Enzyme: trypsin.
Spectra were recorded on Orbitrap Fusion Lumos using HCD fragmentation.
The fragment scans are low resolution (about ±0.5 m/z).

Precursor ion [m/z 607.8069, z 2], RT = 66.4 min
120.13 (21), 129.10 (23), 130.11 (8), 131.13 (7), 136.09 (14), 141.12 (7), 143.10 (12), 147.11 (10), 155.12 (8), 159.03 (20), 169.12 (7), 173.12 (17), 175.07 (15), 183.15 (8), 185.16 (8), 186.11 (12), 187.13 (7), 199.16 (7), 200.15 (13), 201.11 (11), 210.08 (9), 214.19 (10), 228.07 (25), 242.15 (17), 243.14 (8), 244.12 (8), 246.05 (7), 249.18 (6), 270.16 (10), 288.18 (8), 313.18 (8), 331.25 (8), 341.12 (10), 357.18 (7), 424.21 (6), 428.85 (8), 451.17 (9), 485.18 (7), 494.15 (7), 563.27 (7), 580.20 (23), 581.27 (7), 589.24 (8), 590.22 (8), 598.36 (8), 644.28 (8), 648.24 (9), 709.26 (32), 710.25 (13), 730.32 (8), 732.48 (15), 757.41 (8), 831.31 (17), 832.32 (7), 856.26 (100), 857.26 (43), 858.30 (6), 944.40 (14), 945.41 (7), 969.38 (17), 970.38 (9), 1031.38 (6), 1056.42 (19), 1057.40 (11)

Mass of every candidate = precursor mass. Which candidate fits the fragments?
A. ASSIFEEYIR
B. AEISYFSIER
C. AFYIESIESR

ASSIFEEYIR, choice A. How many b and y ions match? 12 for A, 3 for B and 1 for C.

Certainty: firm, 99%
Marked peaks: 175.07 [y1] | 288.18 [y2] | 451.17 [y3] | 580.20 [y4] | 709.26 [y5] | 856.26 [y6] | 428.85 [y6^2] | 969.38 [y7] | 485.18 [y7^2] | 1056.42 [y8] | 159.03 [b2] | 246.05 [b3] | 270.16 [y2-H2O] | 228.07 [b3-H2O] | 341.12 [b4-H2O] | 120.13 [F immonium] | 136.09 [Y immonium] | 581.27 [y4 13C] | 710.25 [y5 13C] | 857.26 [y6 13C] | 970.38 [y7 13C] | 1057.40 [y8 13C]